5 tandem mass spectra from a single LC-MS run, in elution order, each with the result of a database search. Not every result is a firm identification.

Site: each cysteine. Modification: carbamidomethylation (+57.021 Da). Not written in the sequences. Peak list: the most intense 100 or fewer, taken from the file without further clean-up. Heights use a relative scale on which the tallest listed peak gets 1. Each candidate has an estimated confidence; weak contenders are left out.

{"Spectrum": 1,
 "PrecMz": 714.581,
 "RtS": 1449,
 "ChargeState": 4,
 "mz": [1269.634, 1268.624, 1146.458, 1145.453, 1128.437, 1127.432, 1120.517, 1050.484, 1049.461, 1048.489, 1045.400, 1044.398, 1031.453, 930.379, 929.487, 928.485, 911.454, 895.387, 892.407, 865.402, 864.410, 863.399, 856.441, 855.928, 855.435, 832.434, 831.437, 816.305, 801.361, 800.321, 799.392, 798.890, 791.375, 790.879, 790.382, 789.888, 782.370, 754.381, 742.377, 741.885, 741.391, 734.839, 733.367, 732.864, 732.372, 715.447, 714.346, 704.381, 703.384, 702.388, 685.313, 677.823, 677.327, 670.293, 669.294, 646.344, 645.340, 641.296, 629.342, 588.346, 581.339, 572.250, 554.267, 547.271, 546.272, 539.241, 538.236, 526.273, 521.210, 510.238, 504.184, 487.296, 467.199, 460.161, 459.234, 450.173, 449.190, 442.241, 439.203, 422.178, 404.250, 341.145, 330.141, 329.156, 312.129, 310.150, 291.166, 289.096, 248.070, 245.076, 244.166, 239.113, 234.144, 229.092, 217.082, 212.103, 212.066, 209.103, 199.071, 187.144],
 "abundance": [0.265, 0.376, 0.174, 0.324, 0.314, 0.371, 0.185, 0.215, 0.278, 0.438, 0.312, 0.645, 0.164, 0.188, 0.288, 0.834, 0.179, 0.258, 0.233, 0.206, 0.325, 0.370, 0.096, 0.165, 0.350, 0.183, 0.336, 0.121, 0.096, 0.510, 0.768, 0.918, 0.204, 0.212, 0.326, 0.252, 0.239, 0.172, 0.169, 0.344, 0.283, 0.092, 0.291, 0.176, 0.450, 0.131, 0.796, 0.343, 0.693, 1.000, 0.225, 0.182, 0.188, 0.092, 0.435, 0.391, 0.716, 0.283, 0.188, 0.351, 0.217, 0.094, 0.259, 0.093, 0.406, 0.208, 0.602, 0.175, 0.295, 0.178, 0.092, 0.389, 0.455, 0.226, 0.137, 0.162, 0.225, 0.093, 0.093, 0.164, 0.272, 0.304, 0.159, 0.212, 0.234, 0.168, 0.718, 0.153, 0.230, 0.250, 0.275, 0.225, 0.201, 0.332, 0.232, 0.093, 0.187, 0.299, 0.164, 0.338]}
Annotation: 244.17 y2 +PK | 487.30 y4 +SR | 588.35 y5 +T | 702.39 y6 +N | 831.44 y7 +E | 928.49 y8 +P | 1268.62 y11 +PNE | 798.89 y14++ +N[Deamidated]GR | 855.44 y15++ +L | 229.09 b2 +NN | 330.14 b3 +T | 467.20 b4 +H | 538.24 b5 +A | 685.31 b6 +F | 800.32 b7 +D | 1044.40 b9 +ED | 1145.45 b10 +T | 911.45 y8-NH3 | 732.37 y13-H2O++ | 732.86 y13-NH3++ | 789.89 y14-H2O++ | 790.38 y14-NH3++ | 212.07 b2-NH3 | 312.13 b3-H2O | 449.19 b4-H2O | 450.17 b4-NH3 | 521.21 b5-NH3 | 1127.43 b10-H2O | 439.20 a4 | 199.07 int(DT-H2O) | 209.10 int(HA) | 212.10 int(PN) | 217.08 int(DT) | 239.11 int(TH) | 245.08 int(DE) | 310.15 int(THA) | 329.16 int(N[Deamidated]GR) | 341.15 int(PNE) | 442.24 int(LN[Deamidated]GR) | 459.23 int(NTSR) | 539.24 b5 isotope | 733.37 y13-NH3++ isotope | 790.88 y14-NH3++ isotope | 791.38 y14-NH3++ 2nd isotope | 799.39 y14++ isotope | 832.43 y7 isotope | 929.49 y8 isotope | 1045.40 b9 isotope | 1128.44 b10-H2O isotope | 1146.46 b10 isotope | 1269.63 y11 isotope
Best hit: NNTHAFDEDTLN[Deamidated]GRPNEPENTSRPK picked at isotope +1 (prob. 85%)

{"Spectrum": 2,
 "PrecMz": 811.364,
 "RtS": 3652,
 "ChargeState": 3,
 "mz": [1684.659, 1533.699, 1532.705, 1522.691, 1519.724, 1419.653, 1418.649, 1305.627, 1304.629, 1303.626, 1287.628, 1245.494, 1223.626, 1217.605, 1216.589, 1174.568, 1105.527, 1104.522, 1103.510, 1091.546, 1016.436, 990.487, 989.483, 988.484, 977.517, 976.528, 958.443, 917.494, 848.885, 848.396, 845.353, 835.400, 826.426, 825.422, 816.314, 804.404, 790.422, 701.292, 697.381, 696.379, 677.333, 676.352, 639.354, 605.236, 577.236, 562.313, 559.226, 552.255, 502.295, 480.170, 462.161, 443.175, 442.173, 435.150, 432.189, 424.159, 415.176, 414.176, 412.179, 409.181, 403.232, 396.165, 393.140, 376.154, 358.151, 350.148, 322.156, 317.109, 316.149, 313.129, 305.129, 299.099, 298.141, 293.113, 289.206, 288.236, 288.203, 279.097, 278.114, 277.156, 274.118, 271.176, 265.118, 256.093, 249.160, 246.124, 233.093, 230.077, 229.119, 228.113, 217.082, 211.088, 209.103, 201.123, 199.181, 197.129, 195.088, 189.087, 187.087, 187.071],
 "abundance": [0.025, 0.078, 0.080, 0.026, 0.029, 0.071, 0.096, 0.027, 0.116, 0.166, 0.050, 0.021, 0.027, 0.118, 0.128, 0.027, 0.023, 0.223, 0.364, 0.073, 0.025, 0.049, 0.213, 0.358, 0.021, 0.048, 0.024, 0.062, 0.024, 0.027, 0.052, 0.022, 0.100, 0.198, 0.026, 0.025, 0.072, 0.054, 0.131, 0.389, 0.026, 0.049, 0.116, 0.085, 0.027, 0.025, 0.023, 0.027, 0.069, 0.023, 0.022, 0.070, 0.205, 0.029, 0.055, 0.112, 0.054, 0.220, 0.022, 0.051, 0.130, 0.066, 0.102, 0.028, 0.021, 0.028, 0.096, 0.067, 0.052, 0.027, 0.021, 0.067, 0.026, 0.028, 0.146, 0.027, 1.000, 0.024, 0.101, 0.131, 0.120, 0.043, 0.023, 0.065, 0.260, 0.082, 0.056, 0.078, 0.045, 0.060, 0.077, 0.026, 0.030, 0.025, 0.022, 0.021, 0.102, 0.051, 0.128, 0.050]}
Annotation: 288.20 y2 +LR | 403.23 y3 +D | 502.30 y4 +V | 639.35 y5 +H | 696.38 y6 +G | 825.42 y7 +E | 988.48 y8 +Y | 1103.51 y9 +D | 552.26 y9++ | 1216.59 y10 +L | 1303.63 y11 +S | 1418.65 y12 +D | 1532.71 y13 +N | 848.40 y14++ +Y | 187.07 b2 +EG | 271.18 y2-NH3 | 256.09 b3-H2O | 442.17 b4-H2O | 605.24 b5-H2O | 195.09 int(GH) | 201.12 int(SL) | 229.12 int(LD) | 230.08 int(ND) | 246.12 int(SW-CO) | 249.16 int(YL-CO) | 265.12 int(YE-CO) | 274.12 int(SW) | 277.16 int(YL) | 278.11 int(YN) | 279.10 int(DY) | 293.11 int(YE) | 298.14 int(DSL-H2O) | 299.10 int(NDS-H2O) | 316.15 int(DSL) | 317.11 int(NDS) | 322.16 int(WY-CO) | 350.15 int(WY) | 393.14 int(YND) | 409.18 int(GHVD) | 480.17 int(YNDS) | 289.21 y2 isotope | 443.18 b4-H2O isotope | 697.38 y6 isotope | 826.43 y7 isotope | 989.48 y8 isotope | 990.49 y8 2nd isotope | 1104.52 y9 isotope | 1105.53 y9 2nd isotope | 1304.63 y11 isotope | 1305.63 y11 2nd isotope | 1419.65 y12 isotope | 1533.70 y13 isotope
Best hit: EGSWYLYNDSLDYEGHVDLR picked at isotope +1 (prob. 80%); alternatively EGSWYLYN[Deamidated]DSLDYEGHVDLR (prob. 15%)
The extra dalton could be deamidation or an isotope peak.

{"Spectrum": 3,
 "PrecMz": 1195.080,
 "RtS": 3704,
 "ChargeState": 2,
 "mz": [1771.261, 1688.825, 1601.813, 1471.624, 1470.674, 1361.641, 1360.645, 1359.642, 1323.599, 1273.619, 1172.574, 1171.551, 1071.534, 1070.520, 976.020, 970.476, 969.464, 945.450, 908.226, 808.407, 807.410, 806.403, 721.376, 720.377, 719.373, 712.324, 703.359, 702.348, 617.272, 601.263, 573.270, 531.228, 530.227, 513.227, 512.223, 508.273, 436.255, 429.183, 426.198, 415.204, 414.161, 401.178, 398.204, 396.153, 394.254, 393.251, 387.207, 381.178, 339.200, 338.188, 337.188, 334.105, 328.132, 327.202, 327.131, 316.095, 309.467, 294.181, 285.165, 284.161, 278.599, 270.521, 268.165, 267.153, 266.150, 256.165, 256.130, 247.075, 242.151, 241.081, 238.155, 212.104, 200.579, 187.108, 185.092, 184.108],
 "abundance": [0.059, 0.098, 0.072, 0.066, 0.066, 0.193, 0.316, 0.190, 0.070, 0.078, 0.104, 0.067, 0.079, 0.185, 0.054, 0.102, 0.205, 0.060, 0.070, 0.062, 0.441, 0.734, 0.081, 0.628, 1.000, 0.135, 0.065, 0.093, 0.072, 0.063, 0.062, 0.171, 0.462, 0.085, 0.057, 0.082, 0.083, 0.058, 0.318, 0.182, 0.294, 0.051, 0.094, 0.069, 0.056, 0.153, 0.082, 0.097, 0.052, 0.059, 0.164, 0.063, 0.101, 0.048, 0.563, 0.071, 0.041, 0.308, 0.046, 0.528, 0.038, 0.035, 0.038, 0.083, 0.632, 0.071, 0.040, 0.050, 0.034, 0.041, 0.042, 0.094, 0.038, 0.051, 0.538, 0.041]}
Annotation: 294.18 y2 +FK | 393.25 y3 +V | 508.27 y4 +D | 719.37 y6 +PN | 806.40 y7 +S | 969.46 y8 +Y | 1070.52 y9 +T | 1171.55 y10 +T | 1359.64 y12 +ST | 268.17 b3 +VAP | 702.35 y6-NH3 | 1470.67 y13-NH3 | 337.19 b4-H2O | 436.26 b5-H2O | 256.13 int(APS) | 266.15 int(PSV-H2O) | 284.16 int(PSV) | 316.10 int(MDS-H2O) | 327.13 int(PND) | 334.11 int(MDS) | 414.16 int(SPND) | 415.20 int(PSVM) | 426.20 int(PNDV) | 530.23 int(PSVMD) | 573.27 int(PNDVF) | 267.15 int(PSV-H2O) isotope | 285.17 int(PSV) isotope | 328.13 int(PND) isotope | 338.19 b4-H2O isotope | 394.25 y3 isotope | 531.23 int(PSVMD) isotope | 720.38 y6 isotope | 721.38 y6 2nd isotope | 807.41 y7 isotope | 808.41 y7 2nd isotope | 1360.65 y12 isotope | 1361.64 y12 2nd isotope
Best hit: VAPSVMDSLQSTTTYSPNDVFK picked at isotope +2 (prob. 90%)

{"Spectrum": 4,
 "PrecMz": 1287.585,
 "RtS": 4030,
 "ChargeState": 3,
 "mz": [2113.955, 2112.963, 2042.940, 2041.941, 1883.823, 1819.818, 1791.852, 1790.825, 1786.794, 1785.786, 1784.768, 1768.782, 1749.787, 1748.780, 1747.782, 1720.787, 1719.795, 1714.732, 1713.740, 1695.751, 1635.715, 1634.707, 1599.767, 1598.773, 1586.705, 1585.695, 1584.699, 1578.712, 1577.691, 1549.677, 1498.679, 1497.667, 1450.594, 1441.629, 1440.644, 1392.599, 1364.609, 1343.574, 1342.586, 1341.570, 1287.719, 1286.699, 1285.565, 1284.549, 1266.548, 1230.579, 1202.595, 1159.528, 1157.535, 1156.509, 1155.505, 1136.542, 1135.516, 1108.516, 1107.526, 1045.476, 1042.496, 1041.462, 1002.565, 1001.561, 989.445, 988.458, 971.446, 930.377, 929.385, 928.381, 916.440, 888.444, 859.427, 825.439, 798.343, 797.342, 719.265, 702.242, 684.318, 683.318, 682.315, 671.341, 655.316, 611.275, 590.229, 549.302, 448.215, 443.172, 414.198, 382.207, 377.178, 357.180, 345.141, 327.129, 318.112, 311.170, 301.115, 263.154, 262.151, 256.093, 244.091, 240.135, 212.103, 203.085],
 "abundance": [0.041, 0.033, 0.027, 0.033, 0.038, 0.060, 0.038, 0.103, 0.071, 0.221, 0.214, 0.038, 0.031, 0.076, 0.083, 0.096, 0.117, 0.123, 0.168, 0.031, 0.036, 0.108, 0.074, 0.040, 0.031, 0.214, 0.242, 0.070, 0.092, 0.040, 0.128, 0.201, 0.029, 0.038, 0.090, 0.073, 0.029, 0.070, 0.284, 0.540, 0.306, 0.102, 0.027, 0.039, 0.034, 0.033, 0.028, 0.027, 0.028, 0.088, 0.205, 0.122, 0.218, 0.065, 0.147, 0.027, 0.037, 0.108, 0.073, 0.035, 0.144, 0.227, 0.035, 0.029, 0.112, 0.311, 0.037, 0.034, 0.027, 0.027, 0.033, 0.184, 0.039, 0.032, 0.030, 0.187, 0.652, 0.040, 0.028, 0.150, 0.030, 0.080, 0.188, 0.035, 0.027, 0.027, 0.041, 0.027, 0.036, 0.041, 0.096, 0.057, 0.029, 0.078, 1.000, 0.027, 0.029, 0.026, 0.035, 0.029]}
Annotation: 262.15 y2 +SR | 377.18 y3 +D | 448.22 y4 +A | 611.28 y5 +Y | 682.32 y6 +A | 797.34 y7 +D | 928.38 y8 +M | 1041.46 y9 +I | 1155.51 y10 +N | 1284.55 y11 +E | 1341.57 y12 +G | 1440.64 y13 +V | 1497.67 y14 +G | 1584.70 y15 +S | 1713.74 y16 +E | 1784.77 y17 +A | 1883.82 y18 +V | 2041.94 y20 +GT | 2112.96 y21 +A | 203.09 b2 +MA | 318.11 b3 +D | 590.23 b6 +SAN | 719.27 b7 +E | 988.46 b9 +IR | 1135.52 b10 +F | 1392.60 b12 +PC | 1577.69 b14 +GQ | 1634.71 b15 +G | 1747.78 b16 +I | 1266.55 y11-H2O | 1695.75 y16-H2O | 1719.80 y33-NH3++ | 702.24 b7-NH3 | 1107.53 a10 | 1364.61 a12 | 1549.68 a14 | 244.09 int(NE) | 301.12 int(GEN) | 345.14 int(ADSA) | 414.20 int(GENI) | 443.17 int(PCGQ) | 263.15 y2 isotope | 683.32 y6 isotope | 684.32 y6 2nd isotope | 798.34 y7 isotope | 929.39 y8 isotope | 1156.51 y10 isotope | 1498.68 y14 isotope | 1585.70 y15 isotope | 1586.71 y15 2nd isotope | 1635.72 b15 isotope | 1714.73 y16 isotope | 1748.78 b16 isotope | 1749.79 b16 2nd isotope | 1785.79 y17 isotope | 1786.79 y17 2nd isotope | 2042.94 y20 isotope | 2113.96 y21 isotope
Best hit: MADSANEIRFPCGQGIAGTVAESGVGENIMDAYADSR picked at isotope +1 (prob. 99%)

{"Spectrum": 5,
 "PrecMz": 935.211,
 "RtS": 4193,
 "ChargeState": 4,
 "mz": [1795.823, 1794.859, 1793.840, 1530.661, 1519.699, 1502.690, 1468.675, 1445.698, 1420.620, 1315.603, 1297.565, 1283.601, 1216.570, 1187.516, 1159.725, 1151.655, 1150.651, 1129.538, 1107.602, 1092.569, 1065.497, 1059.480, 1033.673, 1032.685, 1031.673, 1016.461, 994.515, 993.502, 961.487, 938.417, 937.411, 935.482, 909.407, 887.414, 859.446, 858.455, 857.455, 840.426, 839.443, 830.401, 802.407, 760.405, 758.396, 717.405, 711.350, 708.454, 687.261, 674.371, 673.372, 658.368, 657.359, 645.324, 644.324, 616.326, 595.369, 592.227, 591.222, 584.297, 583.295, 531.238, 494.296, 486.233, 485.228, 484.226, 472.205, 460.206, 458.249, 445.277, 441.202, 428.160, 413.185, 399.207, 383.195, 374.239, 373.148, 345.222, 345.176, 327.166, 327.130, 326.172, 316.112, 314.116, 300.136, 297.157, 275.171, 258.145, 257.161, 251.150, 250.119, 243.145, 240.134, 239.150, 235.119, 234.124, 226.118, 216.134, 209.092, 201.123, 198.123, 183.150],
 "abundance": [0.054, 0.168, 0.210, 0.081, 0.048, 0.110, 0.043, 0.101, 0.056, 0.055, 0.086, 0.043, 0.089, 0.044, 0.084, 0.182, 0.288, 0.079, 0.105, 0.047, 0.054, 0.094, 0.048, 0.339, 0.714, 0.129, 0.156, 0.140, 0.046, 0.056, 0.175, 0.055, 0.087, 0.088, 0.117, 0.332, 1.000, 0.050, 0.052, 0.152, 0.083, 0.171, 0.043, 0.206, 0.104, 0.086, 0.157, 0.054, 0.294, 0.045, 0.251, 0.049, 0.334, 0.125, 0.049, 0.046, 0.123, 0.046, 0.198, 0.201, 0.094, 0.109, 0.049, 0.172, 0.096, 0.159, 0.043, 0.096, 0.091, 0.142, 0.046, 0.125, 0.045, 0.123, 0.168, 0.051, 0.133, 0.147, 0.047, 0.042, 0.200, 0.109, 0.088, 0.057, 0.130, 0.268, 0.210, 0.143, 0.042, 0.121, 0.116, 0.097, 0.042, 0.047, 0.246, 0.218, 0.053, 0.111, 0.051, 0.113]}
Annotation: 275.17 y2 +QK | 374.24 y3 +V | 445.28 y4 +A | 673.37 y6 +PM | 760.41 y7 +S | 857.46 y8 +P | 994.52 y9 +H | 1107.60 y10 +L | 1468.68 y13 +DMD | 1793.84 y16 +PLD | 961.49 y17++ +K | 216.13 b2 +SK | 345.18 b3 +E | 460.21 b4 +D | 531.24 b5 +A | 644.32 b6 +I | 830.40 b7 +W | 887.41 b8 +G | 1016.46 b9 +E | 1129.54 b10 +I | 1216.57 b11 +S | 1315.60 b23++ | 1795.82 b32++ | 257.16 y2-H2O | 258.15 y2-NH3 | 839.44 y8-H2O | 840.43 y8-NH3 | 1445.70 y26-NH3++ | 198.12 b2-H2O | 327.17 b3-H2O | 616.33 a6 | 802.41 a7 | 300.14 int(PMA) | 316.11 int(EDA) | 326.17 int(PLD) | 373.15 int(WGE) | 399.21 int(PMAV) | 413.19 int(PSPM) | 486.23 int(DAIW) | 687.26 int(PLDDMD) | 645.32 b6 isotope | 674.37 y6 isotope | 858.46 y8 isotope
Best hit: SKEDAIWGEISVEWANKPLDDMDLHPSPMAVQK picked at isotope +1 (prob. 98%)

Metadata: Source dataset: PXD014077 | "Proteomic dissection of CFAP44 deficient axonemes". Sample species: Leishmania mexicana MHOM/GT/2001/U1103. The study asks how loss of the axonemal protein CFAP44 changes the protein composition of the Leishmania mexicana flagellar axoneme. Flagellar skeletons were purified from CFAP44 knockout promastigotes and the parental Cas9 T7 line and compared by label-free quantitative proteomics. The sample: strain: MHOM/GT/2001/U1103 Cas9 T7; material: flagellar skeletons (axonemes) of promastigotes; genotype: parental (Cas9 T7); extract: detergent- and salt-insoluble flagellar skeleton fraction. Cleaved with trypsin. Run on Q Exactive, fragmented with HCD.